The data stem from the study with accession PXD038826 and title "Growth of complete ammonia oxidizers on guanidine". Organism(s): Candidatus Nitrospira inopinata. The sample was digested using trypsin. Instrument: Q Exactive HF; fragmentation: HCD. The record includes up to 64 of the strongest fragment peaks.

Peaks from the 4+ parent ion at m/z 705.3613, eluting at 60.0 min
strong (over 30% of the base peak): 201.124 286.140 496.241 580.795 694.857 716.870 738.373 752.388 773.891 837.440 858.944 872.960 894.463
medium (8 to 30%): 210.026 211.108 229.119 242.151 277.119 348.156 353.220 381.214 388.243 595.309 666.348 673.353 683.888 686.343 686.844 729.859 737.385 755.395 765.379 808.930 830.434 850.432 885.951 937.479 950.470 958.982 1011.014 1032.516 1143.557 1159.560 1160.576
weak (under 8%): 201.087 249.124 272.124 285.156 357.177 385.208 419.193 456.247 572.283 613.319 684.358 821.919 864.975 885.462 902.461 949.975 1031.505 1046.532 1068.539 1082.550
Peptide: EVGLDVAAFEAGLASGK[+43.0058]PAQAFEEGRR
Certainty: 90%
Elemental formula: C122H192N36O41
Explained intensity: 76%
Bond coverage: 15 of 26
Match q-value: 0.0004
Protein's organism: Candidatus Nitrospira
Observed mass: 2817.416 Da
Residues the ladder does not order: E1-V2, L4-V6, P18-E24, G25-R27
Peak annotations: 388.24 y3 | 1160.58 y10 | 580.80 y10(2+) | 666.35 y11(2+) | 694.86 y12(2+) | 738.37 y13(2+) | 773.89 y14(2+) | 830.43 y15(2+) | 858.94 y16(2+) | 894.46 y17(2+) | 958.98 y18(2+) | 1032.52 y19(2+) | 229.12 b2 | 286.14 b3 | 613.32 b6 | 684.36 b7 | 755.40 b8 | 902.46 b9 | 1031.51 b10 | 1159.56 b12 | 1143.56 y10-NH3 | 572.28 y10-NH3(2+) | 686.34 y12-NH3(2+) | 729.86 y13-NH3(2+) | 765.38 y14-NH3(2+) | 821.92 y15-NH3(2+) | 850.43 y16-NH3(2+) | 885.46 y17-H2O(2+) | 885.95 y17-NH3(2+) | 949.98 y18-H2O(2+) | 950.47 y18-NH3(2+) | 211.11 b2-H2O | 381.21 b4-H2O | 496.24 b5-H2O | 595.31 b6-H2O | 737.39 b8-H2O | 201.12 a2 | 201.09 int(EA) | 242.15 int(VAA) | 249.12 int(FE-CO) | 277.12 int(FE) | 348.16 int(AFE) | 357.18 int(DVAA) | 385.21 int(VGLD) | 419.19 int(AAFE) | 686.84 y12-NH3(2+) iso1